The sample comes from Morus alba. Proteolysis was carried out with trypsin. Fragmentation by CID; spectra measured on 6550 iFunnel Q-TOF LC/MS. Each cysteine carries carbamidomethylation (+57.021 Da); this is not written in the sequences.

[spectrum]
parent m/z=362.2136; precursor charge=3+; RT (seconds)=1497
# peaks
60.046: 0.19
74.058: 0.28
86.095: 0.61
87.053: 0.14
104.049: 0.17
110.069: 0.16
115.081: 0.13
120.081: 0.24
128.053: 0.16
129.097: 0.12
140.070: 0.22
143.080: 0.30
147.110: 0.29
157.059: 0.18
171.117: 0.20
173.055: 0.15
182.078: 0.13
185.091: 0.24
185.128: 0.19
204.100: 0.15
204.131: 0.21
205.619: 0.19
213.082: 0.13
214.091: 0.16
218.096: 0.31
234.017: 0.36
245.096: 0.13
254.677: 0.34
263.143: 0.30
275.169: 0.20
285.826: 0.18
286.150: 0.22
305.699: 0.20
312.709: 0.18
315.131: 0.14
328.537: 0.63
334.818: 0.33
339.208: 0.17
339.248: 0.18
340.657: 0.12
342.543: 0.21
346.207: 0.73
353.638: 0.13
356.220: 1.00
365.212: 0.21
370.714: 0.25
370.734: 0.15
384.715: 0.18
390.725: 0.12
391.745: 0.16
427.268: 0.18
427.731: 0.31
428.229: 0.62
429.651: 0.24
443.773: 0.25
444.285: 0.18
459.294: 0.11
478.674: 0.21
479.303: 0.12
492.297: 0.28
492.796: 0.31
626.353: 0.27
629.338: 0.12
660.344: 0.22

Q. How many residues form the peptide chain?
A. Number of residues: 11.

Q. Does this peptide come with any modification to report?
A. The answer is no.

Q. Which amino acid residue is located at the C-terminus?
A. Lysine, K.

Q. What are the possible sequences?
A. TPIKDAIAAGK (prob. 0.90)

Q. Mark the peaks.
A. y1 at 147.11 | y2 at 204.13 | y3 at 275.17 | y4 at 346.21 | y5 at 459.29 | y9 2+ at 443.77 | y10 2+ at 492.30 | b6 at 626.35 | precursor-H2O 3+ at 356.22 | imm. L/I at 86.10 | y10 2+ iso1 at 492.80

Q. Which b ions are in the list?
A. b6.